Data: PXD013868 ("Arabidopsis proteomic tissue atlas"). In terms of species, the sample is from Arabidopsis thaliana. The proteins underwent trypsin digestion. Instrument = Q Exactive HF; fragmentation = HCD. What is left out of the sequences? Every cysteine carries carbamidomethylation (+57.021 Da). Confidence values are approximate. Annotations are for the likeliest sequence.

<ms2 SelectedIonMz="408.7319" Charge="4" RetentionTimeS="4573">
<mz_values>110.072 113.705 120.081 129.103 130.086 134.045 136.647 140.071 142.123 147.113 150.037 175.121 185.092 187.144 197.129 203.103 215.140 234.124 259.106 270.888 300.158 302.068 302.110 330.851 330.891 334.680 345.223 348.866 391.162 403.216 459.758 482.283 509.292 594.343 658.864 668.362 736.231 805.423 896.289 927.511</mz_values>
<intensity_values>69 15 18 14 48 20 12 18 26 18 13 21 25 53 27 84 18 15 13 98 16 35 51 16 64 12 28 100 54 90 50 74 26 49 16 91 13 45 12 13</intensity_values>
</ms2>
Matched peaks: 175.12 -> y1, 345.22 -> y3, 482.28 -> y4, 668.36 -> y5, 334.68 -> y5^2, 805.42 -> y6, 403.22 -> y6^2, 459.76 -> y7^2, 509.29 -> y8^2, 594.34 -> y10^2, 658.86 -> y11^2, 215.14 -> b2, 197.13 -> b2-H2O, 187.14 -> a2, 185.09 -> internal-TT-H2O, 203.10 -> internal-TT, 300.16 -> internal-EGL, 110.07 -> imm H
Possible identities: {"LTTEGLVIHWHGIR": "99%"}
Modifications: none
Chemical formula: C75H118N22O19
Theoretical neutral mass: 1630.8944 Da
Precursor mass error: +2.5 ppm
Share of listed intensity explained: 54%
Bond coverage: 10 of 13
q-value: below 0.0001
Neutral mass: 1630.898 Da
Order not fixed by the main ion series: L1-T2, G5-L6, G12-I13